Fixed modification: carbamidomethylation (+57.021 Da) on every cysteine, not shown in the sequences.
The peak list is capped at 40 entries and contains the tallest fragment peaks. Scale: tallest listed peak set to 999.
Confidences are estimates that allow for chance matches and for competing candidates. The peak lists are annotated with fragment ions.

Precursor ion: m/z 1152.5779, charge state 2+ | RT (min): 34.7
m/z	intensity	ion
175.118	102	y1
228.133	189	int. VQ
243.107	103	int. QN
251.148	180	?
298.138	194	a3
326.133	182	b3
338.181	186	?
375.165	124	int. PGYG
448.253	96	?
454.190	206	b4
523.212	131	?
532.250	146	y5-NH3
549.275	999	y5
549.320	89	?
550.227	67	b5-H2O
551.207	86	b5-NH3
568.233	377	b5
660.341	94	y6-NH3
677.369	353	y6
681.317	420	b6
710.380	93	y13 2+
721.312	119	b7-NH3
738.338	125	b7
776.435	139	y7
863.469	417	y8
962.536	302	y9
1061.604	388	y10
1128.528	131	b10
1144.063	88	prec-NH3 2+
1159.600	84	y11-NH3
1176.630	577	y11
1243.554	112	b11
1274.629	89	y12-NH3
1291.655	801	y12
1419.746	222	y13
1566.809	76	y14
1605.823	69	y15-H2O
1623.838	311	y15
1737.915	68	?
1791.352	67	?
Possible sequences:
1) [Gln->pyro-Glu]-QDVQNLGFKDDVVSVKPGYGR | 0.99
Molecular formula: C102H158N28O33
Intensity explained: 91%
Bonds covered: 15 of 20
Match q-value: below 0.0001
Species: Flavobacterium johnsoniae
Measured neutral mass: 2303.141 Da
Order taken from the database: Q1-V3, P17-G20

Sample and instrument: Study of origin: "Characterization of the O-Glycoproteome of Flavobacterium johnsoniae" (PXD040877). The biological material was derived from Flavobacterium johnsoniae UW101. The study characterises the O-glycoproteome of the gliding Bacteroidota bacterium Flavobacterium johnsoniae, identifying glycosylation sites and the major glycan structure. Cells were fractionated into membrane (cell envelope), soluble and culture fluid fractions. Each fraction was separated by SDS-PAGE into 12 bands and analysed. Sample details: strain: UW101; material: soluble fraction; extract: SDS-PAGE gel bands, trypsin digest. The enzyme used for digestion was trypsin. Instrument | Orbitrap Fusion Lumos.